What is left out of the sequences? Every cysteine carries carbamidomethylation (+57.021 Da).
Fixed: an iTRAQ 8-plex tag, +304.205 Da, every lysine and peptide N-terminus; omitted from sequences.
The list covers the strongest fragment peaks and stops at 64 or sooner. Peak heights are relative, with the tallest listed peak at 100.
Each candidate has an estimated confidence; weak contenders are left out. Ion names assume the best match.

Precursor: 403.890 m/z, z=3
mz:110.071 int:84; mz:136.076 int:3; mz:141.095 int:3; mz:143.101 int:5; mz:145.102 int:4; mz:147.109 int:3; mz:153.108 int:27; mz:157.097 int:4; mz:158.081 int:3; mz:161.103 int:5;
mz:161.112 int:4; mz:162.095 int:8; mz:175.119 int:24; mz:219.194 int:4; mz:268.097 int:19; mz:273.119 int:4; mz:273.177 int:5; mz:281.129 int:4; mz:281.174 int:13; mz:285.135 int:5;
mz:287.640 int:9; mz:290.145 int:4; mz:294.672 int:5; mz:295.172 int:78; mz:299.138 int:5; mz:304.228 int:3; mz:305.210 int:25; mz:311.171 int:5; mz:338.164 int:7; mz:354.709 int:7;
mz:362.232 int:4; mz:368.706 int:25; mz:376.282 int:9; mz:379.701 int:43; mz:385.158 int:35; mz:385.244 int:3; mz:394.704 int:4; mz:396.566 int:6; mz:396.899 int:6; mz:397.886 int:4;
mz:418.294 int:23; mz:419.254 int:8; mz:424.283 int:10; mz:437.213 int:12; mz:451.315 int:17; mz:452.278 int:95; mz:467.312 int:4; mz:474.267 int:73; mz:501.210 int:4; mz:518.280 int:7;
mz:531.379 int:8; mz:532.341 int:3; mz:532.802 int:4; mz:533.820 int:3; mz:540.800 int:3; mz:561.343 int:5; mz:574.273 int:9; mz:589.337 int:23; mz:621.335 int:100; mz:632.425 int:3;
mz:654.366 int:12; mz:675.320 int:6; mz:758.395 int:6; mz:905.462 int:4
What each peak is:
mz,ion
175.119,y1
290.145,y2
474.267,y4
621.335,y5
311.171,y5²⁺
758.395,y6
379.701,y6²⁺
452.278,b1
589.337,b2
295.172,b2²⁺
368.706,b3²⁺
518.280,b6²⁺
273.119,y2-NH3
424.283,a1
561.343,a2
397.886,precursor-H2O³⁺
285.135,HF internal
110.071,imm. H
305.210,whole tag
Likeliest peptide: FHFAIDR
Confidence: likely, 80%
Also possible: nothing close
Measured neutral mass: 1208.648 Da

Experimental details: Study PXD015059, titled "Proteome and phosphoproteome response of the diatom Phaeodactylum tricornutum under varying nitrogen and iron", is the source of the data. The sample was prepared from Phaeodactylum tricornutum. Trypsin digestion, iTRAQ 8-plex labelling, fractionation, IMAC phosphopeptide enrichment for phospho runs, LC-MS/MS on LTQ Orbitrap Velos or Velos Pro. Recorded for this sample: material: cells. For digestion, trypsin was used. What were the spectra measured on? LTQ Orbitrap Velos.